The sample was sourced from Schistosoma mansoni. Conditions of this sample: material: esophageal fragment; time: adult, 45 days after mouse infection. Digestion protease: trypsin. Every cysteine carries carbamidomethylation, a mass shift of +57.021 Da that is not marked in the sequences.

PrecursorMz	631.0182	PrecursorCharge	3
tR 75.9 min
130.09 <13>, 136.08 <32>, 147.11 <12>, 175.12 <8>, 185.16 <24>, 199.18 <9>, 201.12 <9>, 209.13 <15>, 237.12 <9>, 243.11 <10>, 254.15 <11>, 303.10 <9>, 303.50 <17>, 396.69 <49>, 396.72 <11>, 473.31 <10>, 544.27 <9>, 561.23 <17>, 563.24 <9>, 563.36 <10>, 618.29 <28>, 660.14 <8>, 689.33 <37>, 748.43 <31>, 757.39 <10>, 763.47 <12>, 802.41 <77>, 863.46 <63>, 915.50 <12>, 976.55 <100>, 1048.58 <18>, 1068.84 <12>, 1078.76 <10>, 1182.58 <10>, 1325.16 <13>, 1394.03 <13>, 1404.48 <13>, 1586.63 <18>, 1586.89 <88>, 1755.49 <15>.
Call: IKDMSNIIIDFQNLVK (90%)
PTMs: none
Formula: C85H143N21O25S
Monoisotopic mass: 1890.0285 Da
Error: +2.3 ppm
Share of listed intensity explained: 42%
Cleavages seen: 7 of 15
Precursor neutral mass: 1890.033 Da
Order not shown by the fragments: I1-N6, F11-Q12, N13-V15
Peak assignments:
mz,ion
147.11,y1
473.31,y4
748.43,y6
863.46,y7
976.55,y8
689.33,b6
802.41,b7
915.50,b8
130.09,y1-NH3
243.11,int. QN